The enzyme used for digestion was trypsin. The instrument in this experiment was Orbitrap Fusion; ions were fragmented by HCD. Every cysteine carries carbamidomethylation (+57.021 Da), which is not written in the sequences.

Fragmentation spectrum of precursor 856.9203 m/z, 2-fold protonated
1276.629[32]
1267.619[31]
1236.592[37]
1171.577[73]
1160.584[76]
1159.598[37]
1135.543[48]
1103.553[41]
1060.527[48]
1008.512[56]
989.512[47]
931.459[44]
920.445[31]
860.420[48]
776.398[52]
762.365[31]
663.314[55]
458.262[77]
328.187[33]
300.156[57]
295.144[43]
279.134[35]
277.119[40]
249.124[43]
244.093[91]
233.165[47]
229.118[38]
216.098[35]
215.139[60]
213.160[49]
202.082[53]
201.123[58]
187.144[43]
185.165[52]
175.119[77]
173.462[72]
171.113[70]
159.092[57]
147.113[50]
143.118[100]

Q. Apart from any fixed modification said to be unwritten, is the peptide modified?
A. None to report.

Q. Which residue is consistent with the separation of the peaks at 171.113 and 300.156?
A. A difference of 129.043 is observed; it matches glutamate (E), residue mass 129.043.

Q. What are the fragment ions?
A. [(147.113, "y1+"), (663.314, "y5+"), (776.398, "y6+"), (989.512, "y8+"), (1103.553, "y9+"), (171.113, "b2+"), (300.156, "b3+"), (143.118, "a2+")]

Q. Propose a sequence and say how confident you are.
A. GIEFYNNVINECLK (confidence 99%)

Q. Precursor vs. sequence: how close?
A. By calculation the m/z is 856.9193, which means an error of +1.2 ppm.

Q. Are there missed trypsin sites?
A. No missed sites.

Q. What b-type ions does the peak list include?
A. b2 and b3.

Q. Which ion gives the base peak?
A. Peak m/z 143.118 -> a2+: the first 2 residues (GI), charge 1+, minus CO.